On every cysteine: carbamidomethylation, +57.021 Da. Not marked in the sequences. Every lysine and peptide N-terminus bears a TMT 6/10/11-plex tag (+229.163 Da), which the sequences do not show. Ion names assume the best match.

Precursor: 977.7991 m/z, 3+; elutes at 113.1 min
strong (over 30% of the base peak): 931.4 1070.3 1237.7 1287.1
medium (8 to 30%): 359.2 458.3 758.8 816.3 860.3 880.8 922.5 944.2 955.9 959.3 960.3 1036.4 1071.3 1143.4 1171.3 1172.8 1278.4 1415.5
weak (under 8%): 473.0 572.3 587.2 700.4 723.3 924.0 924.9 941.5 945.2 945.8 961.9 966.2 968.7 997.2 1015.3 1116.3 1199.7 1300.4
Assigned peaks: y3 at 359.2, y4 at 458.3, y5 at 587.2, y6 at 700.4, y7 at 860.3, y9 at 1070.3, y10 at 1171.3, y11 at 1300.4, y12 at 1415.5, y17 2+ at 959.3, b6 at 944.2, b7 at 1015.3, b8 at 1143.4, b8 2+ at 572.3, b11 2+ at 723.3, b12 2+ at 758.8, b13 2+ at 816.3, b14 2+ at 880.8, b15 2+ at 931.4, b17 2+ at 1036.4, b18 2+ at 1116.3, b19 2+ at 1172.8, b20 2+ at 1237.7, b21 2+ at 1287.1, b7-H2O at 997.2, b15-H2O 2+ at 922.5, b21-H2O 2+ or b21-NH3 2+ at 1278.4, b6 13C at 945.2, y9 13C at 1071.3
Best candidate: AHDYEVAQMGNADETPICLEVPSR
Estimated probability: 99%
PTMs: only the fixed ones
Calculated mass: 2930.3741 Da
Cleavages seen: 13 of 23
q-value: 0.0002
From protein: Pogo transposable element with KRAB domain (POGK, Q9P215)
Location: 352-375
Taxon: Homo sapiens
Order not shown by the fragments: A1-V6, M9-N11, P16-I17, P22-R24

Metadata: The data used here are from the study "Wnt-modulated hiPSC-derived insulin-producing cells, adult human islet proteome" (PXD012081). Sample organism: Homo sapiens. Proteolysis: trypsin. The spectra come from Orbitrap Fusion, and fragmentation was by CID. Low-resolution MS/MS; allow 0.5 m/z on fragment masses.